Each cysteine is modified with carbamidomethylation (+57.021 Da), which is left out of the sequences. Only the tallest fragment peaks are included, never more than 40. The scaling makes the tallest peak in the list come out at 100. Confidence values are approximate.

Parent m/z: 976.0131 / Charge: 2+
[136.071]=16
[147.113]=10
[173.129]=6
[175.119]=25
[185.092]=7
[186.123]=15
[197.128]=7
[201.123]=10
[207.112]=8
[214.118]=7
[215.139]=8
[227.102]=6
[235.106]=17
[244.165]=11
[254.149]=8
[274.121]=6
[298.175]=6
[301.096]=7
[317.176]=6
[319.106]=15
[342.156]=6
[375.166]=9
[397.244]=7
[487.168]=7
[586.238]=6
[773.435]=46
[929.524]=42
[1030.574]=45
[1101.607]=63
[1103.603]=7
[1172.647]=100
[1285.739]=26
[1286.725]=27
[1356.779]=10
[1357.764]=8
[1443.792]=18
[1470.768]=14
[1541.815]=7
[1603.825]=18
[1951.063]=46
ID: YAICSAIAATGVPSLVMAR (secure)
Elemental formula: C85H143N23O25S2; Precursor error: +2.5 ppm; Intensity explained: 70%; Bonds covered: 11 of 18; Neutral mass: 1950.012 Da
Annotation: 175.119 (y1); 773.435 (y7); 929.524 (y9); 1030.574 (y10); 1101.607 (y11); 1172.647 (y12); 1285.739 (y13); 1356.779 (y14); 1443.792 (y15); 1603.825 (y16); 235.106 (b2); 207.112 (a2); 173.129 (internal SL-CO); 185.092 (internal PS); 197.128 (internal VP); 201.123 (internal SL); 254.149 (internal GVP); 274.121 (internal IC); 298.175 (internal PSL); 301.096 (internal CSA-H2O); 319.106 (internal CSA); 397.244 (internal VPSL)

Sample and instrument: Sample source (organism): Schistosoma mansoni. Digestion enzyme: trypsin.